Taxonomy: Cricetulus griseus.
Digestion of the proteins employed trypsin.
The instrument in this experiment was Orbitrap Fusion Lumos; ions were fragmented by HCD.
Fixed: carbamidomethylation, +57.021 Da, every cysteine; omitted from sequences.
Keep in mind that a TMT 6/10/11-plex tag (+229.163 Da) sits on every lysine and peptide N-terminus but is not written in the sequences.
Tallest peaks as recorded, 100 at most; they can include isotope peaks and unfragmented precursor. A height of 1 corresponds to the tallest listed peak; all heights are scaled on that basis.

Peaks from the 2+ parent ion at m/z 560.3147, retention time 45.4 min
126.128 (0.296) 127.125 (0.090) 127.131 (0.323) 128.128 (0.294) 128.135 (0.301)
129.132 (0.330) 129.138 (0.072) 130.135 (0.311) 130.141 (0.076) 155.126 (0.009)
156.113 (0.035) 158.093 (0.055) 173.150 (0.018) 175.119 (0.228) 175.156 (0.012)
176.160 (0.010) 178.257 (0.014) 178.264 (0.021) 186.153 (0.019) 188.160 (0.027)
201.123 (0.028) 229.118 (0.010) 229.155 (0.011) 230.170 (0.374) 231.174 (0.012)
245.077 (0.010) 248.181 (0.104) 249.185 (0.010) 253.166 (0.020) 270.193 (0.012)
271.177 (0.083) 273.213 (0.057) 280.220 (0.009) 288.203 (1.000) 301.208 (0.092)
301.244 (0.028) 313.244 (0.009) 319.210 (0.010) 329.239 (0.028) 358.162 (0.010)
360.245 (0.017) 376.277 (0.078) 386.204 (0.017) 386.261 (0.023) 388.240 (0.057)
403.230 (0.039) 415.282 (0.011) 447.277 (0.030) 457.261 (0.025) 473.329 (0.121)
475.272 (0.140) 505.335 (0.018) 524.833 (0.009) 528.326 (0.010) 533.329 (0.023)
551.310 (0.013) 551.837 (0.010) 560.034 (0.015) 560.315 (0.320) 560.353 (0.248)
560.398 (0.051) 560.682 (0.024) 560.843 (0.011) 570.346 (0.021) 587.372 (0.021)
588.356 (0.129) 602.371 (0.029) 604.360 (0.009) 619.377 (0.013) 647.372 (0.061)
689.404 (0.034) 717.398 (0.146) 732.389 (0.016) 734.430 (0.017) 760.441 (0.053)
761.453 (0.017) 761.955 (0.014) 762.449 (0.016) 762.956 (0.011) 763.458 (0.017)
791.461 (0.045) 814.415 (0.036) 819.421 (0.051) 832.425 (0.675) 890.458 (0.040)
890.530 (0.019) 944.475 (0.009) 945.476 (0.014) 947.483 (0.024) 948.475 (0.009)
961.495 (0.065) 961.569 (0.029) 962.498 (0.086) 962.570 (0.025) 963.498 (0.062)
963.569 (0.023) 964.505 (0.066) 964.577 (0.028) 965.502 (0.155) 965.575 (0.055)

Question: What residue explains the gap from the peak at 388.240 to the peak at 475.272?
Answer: A residue mass of 87.032, that of serine (S), matches the observed gap of 87.032.

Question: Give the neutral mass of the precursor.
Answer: Result 1118.615 Da; calc: (m/z − 1.00728) × 2.

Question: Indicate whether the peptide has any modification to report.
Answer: Nope.

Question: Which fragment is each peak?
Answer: reporter ion = 126.128; reporter ion = 127.125; reporter ion = 127.131; reporter ion = 128.128; reporter ion = 128.135; reporter ion = 129.132; reporter ion = 129.138; reporter ion = 130.135; reporter ion = 130.141; y1-NH3 = 158.093; y1 = 175.119; internal SL = 201.123; internal DL = 229.118; whole tag = 230.170; whole tag+i = 231.174; internal ED = 245.077; y2-H2O = 270.193; y2-NH3 = 271.177; a1 = 273.213; y2 = 288.203; b1 = 301.208; internal LED = 358.162; a2 = 360.245; y3-NH3 = 386.204; b2 = 388.240; y3 = 403.230; a3 = 447.277; b3-H2O = 457.261; b3 = 475.272; prec-H2O²⁺ = 551.310; prec²⁺ = 560.315; b4-H2O = 570.346; b4 = 588.356; a5 = 689.404; b5 = 717.398; y6 = 732.389; b6-H2O = 814.415; y7 = 819.421; b6 = 832.425

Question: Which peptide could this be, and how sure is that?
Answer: ASSLEDLR (99%)